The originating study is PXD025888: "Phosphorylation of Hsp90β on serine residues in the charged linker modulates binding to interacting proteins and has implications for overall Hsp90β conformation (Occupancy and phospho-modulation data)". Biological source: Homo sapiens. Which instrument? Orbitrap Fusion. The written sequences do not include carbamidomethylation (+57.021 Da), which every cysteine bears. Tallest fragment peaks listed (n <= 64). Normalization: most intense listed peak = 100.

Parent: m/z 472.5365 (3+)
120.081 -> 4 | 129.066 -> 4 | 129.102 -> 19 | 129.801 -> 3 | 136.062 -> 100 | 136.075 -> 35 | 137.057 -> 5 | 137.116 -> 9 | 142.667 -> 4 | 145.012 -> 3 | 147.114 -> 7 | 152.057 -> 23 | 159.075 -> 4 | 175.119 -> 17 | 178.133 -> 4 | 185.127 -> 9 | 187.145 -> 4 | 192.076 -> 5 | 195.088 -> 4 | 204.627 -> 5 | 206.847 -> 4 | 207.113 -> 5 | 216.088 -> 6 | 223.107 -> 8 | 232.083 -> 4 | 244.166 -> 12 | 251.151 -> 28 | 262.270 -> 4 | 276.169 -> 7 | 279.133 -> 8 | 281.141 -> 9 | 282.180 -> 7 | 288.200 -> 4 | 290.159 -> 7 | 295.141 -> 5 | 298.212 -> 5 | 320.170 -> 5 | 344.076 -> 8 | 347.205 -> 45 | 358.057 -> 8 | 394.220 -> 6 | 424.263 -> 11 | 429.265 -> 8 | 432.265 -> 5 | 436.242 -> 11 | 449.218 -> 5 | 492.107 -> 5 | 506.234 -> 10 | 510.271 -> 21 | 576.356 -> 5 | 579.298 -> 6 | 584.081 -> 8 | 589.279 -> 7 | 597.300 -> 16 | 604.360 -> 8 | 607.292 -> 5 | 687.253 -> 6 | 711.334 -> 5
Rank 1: HLS(+79.97)EGTNSYATR, probability 95%
Modifications: phosphorylation on S3
Mass error: -0.1 ppm
Bonds covered: 7 of 11
Protein: MORC family CW-type zinc finger protein 3 (MORC3, Q14149)
Residues: 512-523
Protein's organism: Homo sapiens
Measured neutral mass: 1414.588 Da
Order not shown by the fragments: H1-L2, S3-T6
Fragment matches:
ion	m/z
Y immonium	136.075
y1	175.119
b2	251.151
y2	276.169
b3-H3PO4	320.170
y3	347.205
b4-H3PO4	449.218
b5-H3PO4	506.234
y4	510.271
y5	597.300
b6-H3PO4	607.292
b6-H2O	687.253
y6	711.334